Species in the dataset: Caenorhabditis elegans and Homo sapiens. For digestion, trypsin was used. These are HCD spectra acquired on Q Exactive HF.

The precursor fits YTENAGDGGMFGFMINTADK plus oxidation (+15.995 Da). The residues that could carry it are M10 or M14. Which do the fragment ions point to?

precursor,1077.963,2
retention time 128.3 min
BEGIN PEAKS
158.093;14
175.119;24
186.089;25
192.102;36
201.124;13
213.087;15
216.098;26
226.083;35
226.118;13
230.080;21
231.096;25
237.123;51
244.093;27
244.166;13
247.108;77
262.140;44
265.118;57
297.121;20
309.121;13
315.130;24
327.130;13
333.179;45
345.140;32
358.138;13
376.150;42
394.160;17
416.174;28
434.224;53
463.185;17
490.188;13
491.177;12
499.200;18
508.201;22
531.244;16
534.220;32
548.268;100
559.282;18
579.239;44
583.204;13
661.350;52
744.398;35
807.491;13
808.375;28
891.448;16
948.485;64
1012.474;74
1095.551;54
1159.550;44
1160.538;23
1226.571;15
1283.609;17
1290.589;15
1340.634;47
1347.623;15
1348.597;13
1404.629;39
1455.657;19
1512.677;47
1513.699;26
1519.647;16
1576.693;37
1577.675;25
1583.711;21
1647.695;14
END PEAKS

It sits on M14: YTENAGDGGMFGFM(+15.99)INTADK. Checked against y7 at 808.375, y9 at 1012.474 and y10 at 1159.550: M14 fits, no fit for M10.

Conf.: very strong
Ions assigned:
internal NA-CO: 158.093
internal NA: 186.089
internal TE-H2O: 213.087
internal NT: 216.098
internal EN-H2O: 226.083
internal TE: 231.096
a2: 237.123
internal EN: 244.093
b2-H2O: 247.108
y2: 262.140
b2: 265.118
internal ENA-H2O: 297.121
internal ENA: 315.130
internal TEN-H2O: 327.130
y3: 333.179
internal TEN: 345.140
internal NAGD: 358.138
b3-H2O: 376.150
b3: 394.160
internal TENA: 416.174
y4: 434.224
b4-H2O: 490.188
b4-NH3: 491.177
internal FGFM(+15.99): 499.200
b4: 508.201
y5-NH3: 531.244
y5: 548.268
b5: 579.239
y6: 661.350
y7: 808.375
y9: 1012.474
y10-CH4SO: 1095.551
y10: 1159.550
y12-CH4SO: 1283.609
y11: 1290.589
y13-CH4SO: 1340.634
y12: 1347.623
y13: 1404.629
y14-CH4SO: 1455.657
y15-CH4SO: 1512.677
y14: 1519.647
y15: 1576.693
y16-CH4SO: 1583.711
y16: 1647.695